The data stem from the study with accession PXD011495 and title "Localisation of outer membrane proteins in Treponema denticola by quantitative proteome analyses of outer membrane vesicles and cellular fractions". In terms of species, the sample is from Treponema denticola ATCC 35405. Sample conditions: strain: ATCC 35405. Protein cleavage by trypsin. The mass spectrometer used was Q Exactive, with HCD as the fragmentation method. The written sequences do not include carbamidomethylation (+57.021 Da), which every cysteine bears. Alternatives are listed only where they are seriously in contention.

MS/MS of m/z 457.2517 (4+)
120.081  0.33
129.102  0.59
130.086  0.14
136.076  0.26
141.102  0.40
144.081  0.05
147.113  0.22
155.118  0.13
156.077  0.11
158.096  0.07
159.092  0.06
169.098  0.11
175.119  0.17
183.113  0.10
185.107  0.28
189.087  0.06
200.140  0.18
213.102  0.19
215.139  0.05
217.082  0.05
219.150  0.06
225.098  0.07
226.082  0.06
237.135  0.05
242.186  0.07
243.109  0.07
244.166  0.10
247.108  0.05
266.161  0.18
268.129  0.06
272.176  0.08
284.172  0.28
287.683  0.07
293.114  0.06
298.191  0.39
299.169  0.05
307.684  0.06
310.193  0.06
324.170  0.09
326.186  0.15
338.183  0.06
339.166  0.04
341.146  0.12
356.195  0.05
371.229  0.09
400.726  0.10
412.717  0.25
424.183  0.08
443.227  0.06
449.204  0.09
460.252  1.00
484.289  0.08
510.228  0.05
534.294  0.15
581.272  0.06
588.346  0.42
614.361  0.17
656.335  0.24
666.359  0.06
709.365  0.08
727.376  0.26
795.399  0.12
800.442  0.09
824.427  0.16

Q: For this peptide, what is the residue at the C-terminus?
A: The residue is lysine (K).

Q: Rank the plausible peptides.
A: LKEYIQNLPAGDTVHK (confidence 99%)

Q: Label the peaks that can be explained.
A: 129.102 y1-H2O, 130.086 y1-NH3, 136.076 immonium Y, 147.113 y1, 242.186 b2, 266.161 y2-H2O, 284.172 y2, 338.183 TVH internal, 341.146 PAGD internal, 356.195 IQN internal, 371.229 b3, 412.717 y8++, 460.252 y9-H2O++, 484.289 y4, 534.294 b4, 656.335 y6, 709.365 y7-H2O, 727.376 y7, 824.427 y8

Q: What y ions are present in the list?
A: y1, y2, y4, y6, y7 and y8.

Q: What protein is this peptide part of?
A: Conserved domain protein (TDE_2737, Q73J39), residues 60 to 75.

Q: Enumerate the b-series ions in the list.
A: b2, b3 and b4.